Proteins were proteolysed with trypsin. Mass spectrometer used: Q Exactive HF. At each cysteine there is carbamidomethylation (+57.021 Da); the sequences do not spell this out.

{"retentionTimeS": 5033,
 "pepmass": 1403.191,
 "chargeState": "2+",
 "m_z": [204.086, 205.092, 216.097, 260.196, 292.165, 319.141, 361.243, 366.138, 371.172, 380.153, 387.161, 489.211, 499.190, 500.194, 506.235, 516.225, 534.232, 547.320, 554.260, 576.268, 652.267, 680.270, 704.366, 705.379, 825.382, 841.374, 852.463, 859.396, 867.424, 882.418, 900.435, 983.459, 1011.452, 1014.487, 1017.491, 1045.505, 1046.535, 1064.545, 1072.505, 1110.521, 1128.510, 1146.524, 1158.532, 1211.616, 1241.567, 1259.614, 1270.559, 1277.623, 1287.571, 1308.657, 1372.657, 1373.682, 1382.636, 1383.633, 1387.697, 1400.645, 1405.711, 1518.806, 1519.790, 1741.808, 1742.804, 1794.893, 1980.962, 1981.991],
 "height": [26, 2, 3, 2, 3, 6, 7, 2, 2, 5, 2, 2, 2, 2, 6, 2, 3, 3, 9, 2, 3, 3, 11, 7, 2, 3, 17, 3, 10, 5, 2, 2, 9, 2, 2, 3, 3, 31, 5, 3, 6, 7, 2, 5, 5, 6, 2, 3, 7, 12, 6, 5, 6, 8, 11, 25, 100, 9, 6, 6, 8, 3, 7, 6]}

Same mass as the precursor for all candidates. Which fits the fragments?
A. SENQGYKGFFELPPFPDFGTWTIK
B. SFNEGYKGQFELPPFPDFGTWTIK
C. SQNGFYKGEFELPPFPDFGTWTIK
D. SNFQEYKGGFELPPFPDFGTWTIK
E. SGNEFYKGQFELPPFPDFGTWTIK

Final answer: C, SQNGFYKGEFELPPFPDFGTWTIK. b and y ions matched in the spectrum: 16 for A, 16 for B, 22 for C, 16 for D and 16 for E.

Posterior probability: 90%
Peak labels: 1405.711 -> y12+, 1064.545 -> y9+, 1400.645 -> b12+, 852.463 -> y7+, 1308.657 -> y11+, 1387.697 -> y12-H2O+, 1011.452 -> b9+, 554.260 -> internal PPFPD, 1518.806 -> y13+, 1742.804 -> b15+ iso1, 1383.633 -> b12-NH3+, 361.243 -> y3+, 1287.571 -> b11+, 1980.962 -> y17+, 705.379 -> y6+, 1372.657 -> a12+, 506.235 -> a5+, 319.141 -> internal NGF, 1741.808 -> b15+, 1382.636 -> b12-H2O+, 1211.616 -> y10+, 882.418 -> b8+, 547.320 -> y4+, 216.097 -> b2+, 292.165 -> internal YK, 1046.535 -> y9-H2O+, 1794.893 -> y15+, 534.232 -> b5+, 680.270 -> b6-NH3+, 260.196 -> y2+, 387.161 -> b4+, 983.459 -> a9+, 1270.559 -> b11-NH3+, 1158.532 -> b10+, 825.382 -> b7+, 516.225 -> b5-H2O+